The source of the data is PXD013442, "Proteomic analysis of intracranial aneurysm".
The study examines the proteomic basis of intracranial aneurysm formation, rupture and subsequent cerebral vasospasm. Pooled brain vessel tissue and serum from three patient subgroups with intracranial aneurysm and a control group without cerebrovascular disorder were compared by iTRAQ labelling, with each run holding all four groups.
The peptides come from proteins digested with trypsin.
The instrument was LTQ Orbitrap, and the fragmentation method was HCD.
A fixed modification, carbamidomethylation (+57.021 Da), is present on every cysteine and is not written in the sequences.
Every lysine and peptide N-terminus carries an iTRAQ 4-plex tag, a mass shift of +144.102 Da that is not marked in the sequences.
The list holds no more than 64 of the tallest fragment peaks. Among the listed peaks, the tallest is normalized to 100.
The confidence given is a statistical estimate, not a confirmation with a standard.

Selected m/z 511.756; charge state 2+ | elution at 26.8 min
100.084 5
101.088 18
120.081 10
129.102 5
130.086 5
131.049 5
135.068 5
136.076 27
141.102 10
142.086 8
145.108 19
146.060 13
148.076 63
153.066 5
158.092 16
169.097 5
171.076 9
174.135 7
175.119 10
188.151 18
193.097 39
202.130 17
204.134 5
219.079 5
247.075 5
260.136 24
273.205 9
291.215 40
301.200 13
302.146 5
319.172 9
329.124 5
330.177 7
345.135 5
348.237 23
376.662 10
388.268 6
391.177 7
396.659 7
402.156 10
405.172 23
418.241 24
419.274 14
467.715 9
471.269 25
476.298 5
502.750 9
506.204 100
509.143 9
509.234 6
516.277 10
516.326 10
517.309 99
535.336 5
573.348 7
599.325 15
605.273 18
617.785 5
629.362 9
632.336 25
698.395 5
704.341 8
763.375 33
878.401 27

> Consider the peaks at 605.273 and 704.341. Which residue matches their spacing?
The residue mass of valine (V) is 99.068, which matches the gap of 99.068.

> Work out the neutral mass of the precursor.
Neutral mass = 2 × (m/z − 1.00728) = 1021.497 Da.

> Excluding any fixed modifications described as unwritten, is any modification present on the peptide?
Nope.

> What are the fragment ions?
{"145.108": "tag ion", "158.092": "y1-17", "175.119": "y1", "260.136": "b1", "302.146": "y3-17", "319.172": "y3", "391.177": "b2", "418.241": "y4", "502.750": "p-18(2+)", "506.204": "b3", "517.309": "y5", "605.273": "b4", "632.336": "y6", "704.341": "b5", "763.375": "y7"}

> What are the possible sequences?
DMDVVSGR, near certain